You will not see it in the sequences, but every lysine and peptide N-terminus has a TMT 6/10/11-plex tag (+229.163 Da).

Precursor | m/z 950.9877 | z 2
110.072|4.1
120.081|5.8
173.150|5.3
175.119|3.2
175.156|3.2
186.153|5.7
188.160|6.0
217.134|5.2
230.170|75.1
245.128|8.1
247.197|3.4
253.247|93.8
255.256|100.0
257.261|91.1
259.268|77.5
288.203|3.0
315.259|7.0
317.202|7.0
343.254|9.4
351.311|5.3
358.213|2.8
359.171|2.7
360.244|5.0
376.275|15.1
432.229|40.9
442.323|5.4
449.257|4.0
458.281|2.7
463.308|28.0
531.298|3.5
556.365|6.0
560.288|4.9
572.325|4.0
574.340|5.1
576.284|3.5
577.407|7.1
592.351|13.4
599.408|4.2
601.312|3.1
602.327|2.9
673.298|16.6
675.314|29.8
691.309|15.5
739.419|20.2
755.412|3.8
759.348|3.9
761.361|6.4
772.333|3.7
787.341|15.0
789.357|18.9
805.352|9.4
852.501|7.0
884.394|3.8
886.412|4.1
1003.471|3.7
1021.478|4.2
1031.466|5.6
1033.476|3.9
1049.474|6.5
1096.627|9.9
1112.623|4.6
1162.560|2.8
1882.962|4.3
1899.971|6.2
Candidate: SDQDNP[Oxidation]FIFESK
ID confidence: moderate, 65%
Neutral mass: 1899.961 Da
Ions assigned: {"230.170": "tag ion", "432.229": "b2", "675.314": "b4", "463.308": "y2", "739.419": "y4", "789.357": "b5", "376.275": "y1", "592.351": "y3", "317.202": "b1", "852.501": "y5", "1049.474": "b7", "761.361": "a5", "120.081": "imm F", "1031.466": "b7-H2O", "574.340": "y3-H2O", "560.288": "b3", "1112.623": "y7", "1021.478": "a7", "884.394": "b6-H2O", "772.333": "b5-NH3", "1162.560": "b8"}

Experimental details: The sample originates from Lathyrus oleraceus subsp. oleraceus. Conditions of this sample: material: seed protein isolate. Proteins were digested with trypsin. The measurements were made on Q Exactive.